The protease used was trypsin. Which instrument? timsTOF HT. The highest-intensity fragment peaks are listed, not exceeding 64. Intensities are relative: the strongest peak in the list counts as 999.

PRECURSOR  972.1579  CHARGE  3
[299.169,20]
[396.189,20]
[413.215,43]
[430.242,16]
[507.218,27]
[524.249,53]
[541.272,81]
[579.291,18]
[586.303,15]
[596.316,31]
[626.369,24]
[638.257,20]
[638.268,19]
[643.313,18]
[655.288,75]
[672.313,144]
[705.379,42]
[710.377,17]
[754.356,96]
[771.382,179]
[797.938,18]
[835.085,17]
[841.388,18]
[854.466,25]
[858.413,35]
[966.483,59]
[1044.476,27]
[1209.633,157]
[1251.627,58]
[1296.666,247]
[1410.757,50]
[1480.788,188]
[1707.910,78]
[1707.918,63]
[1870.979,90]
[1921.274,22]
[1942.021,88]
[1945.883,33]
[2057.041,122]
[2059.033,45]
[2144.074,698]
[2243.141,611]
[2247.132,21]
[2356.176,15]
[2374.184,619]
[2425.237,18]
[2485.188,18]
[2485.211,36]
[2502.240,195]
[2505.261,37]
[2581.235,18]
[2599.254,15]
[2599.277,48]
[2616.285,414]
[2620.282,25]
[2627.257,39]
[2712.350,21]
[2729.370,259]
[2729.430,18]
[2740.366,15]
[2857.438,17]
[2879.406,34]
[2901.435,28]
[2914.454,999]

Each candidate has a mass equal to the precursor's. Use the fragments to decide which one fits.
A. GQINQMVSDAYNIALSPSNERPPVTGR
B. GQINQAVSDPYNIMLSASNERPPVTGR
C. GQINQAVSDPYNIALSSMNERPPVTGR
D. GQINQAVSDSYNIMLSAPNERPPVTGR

Chosen: A (GQINQMVSDAYNIALSPSNERPPVTGR). For the b and y ions, the match counts are 24 for A, 11 for B, 11 for C and 11 for D.

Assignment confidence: 0.99
Fragment ions:
mz,ion
2914.45,precursor
2144.07,y20
2374.18,y22
2243.14,y21
2616.29,y24
2729.37,y25
1296.67,y12
2502.24,y23
1480.79,y14
771.38,b7
1209.63,y11
672.31,b6
2057.04,y19
754.36,b7-NH3
1870.98,y17
1942.02,y18
541.27,b5
1707.91,y16
655.29,b6-NH3
966.48,precursor-NH3^3
1251.63,y23^2
524.25,b5-NH3
413.22,b4
705.38,y13^2
2485.21,y23-NH3
858.41,b8
596.32,y11-H2O^2
1044.48,b10
854.47,y16^2
2712.35,y25-NH3
396.19,b4-NH3
299.17,b3
841.39,b8-NH3
2857.44,y26
2599.25,y24-NH3
2356.18,y22-H2O